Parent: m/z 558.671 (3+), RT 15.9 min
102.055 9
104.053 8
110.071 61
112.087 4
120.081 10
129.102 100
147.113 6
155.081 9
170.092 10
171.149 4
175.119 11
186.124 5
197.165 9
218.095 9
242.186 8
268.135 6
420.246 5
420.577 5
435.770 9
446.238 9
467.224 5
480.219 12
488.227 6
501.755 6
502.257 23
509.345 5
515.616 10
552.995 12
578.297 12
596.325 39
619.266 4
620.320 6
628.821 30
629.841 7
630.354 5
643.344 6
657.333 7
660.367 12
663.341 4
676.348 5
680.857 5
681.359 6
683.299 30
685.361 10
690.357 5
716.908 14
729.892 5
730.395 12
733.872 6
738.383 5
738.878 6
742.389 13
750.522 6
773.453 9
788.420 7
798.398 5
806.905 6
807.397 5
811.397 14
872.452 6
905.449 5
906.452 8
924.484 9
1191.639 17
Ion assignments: immonium E 102.055 | immonium R-NH3 112.087 | y1 175.119 | b2 242.186 | y3 467.224 | internal PGILK 509.345 | parent-NH3³⁺ 552.995 | y10²⁺ 596.325 | y11²⁺ 660.367 | y5 683.299 | y12²⁺ 716.908 | b7 750.522 | y13²⁺ 773.453 | y6 811.397 | y7 924.484 | y10 1191.639
Call: KILKPGILKSEYER (confidence 99%)
Theoretical neutral mass: 1672.9876 Da
Intensity explained: 28%
Cleavages seen: 9 of 13
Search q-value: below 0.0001
Source protein: Xaa-Pro aminopeptidase (Amuc_1106, B2UR47)
Organism: Akkermansia muciniphila
Stretches of unproven order: P5-I7, S10-E11, Y12-E13

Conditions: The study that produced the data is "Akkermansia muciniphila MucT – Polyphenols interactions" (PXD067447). Derived from Akkermansia muciniphila ATCC BAA-835. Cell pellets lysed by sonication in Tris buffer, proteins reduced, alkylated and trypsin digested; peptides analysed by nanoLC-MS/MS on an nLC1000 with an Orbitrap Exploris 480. Experimental condition: strain: MucT (ATCC BAA-835); material: cells; medium: basal medium; treatment: vehicle control; time: 21 h. The peptides result from digestion with trypsin. Measured on Orbitrap Exploris 480 (HCD).